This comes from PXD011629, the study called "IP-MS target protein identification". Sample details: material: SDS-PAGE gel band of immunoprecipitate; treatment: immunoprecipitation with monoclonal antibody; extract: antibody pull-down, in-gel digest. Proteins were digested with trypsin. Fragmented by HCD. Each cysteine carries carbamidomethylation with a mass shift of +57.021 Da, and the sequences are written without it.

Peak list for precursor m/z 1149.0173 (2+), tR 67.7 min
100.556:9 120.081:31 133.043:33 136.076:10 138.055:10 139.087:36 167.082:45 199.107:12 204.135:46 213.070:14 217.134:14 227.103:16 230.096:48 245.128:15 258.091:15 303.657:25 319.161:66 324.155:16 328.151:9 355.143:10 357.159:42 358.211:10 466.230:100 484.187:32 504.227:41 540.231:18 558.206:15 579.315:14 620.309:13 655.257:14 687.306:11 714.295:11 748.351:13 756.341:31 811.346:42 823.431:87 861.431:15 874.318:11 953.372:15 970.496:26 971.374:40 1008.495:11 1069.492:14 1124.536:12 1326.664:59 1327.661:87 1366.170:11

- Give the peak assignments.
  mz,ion
120.081,immonium F
133.043,a1+
199.107,int(PE-CO)
204.135,y2+
217.134,int(FP-CO)
227.103,int(PE)
230.096,a2+
245.128,int(FP)
258.091,b2+
319.161,y3+
324.155,int(PPE)
328.151,int(PET)
355.143,b3+
357.159,int(VPC)
358.211,int(PFI)
466.230,y4+
484.187,b4+
504.227,int(PCVF)
540.231,int(PPETD)
558.206,int(PETDD)
579.315,y5+
620.309,int(PFIFN(deam))
655.257,int(PPETDD)
748.351,int(PCVFPF)
823.431,y7+
953.372,b9-H2O+
970.496,y8+
971.374,b9+
1326.664,y11+
1327.661,y11+ M+1

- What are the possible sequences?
  CPPETDDGVPCVFPFIFN(deam)GK - secure

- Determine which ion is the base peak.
  mz=466.230; ion=y4+; description=the last 4 residues (FNGK), charge 1+